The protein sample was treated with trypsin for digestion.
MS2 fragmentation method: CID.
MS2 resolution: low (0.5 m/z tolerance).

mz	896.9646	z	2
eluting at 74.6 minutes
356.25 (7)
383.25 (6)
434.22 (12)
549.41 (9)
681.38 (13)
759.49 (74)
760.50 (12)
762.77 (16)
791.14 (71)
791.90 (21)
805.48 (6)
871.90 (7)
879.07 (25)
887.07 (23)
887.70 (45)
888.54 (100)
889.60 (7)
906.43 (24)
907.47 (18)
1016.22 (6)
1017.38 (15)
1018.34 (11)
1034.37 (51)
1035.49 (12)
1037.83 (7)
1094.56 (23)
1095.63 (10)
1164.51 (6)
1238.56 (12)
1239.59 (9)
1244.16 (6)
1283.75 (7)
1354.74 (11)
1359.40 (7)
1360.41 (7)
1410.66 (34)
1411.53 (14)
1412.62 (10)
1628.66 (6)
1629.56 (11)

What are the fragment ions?
m/z 434.22: y4+
m/z 549.41: y5+
m/z 759.49: y7+
m/z 906.43: y8+
m/z 1094.56: y10+
m/z 1238.56: y12+
m/z 1410.66: y14+
m/z 762.77: y15++
m/z 791.14: y16++
m/z 383.25: b4+
m/z 1034.37: b11+
m/z 1164.51: y11-NH3+
m/z 681.38: b8-H2O+
m/z 1628.66: b17-H2O+
m/z 887.70: prec-H2O++
m/z 760.50: y7+ isotope
m/z 907.47: y8+ isotope
m/z 1035.49: b11+ isotope
m/z 1095.63: y10+ isotope
m/z 1239.59: y12+ isotope
m/z 1411.53: y14+ isotope

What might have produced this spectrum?
VIGIGDGSGMFPIDSSIK - 99%

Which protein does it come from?
Sugar (Pentulose or hexulose) kinase (SAMN02745229_00879, A0A1M5V5E9, Butyrivibrio fibrisolvens), residues 173 to 190.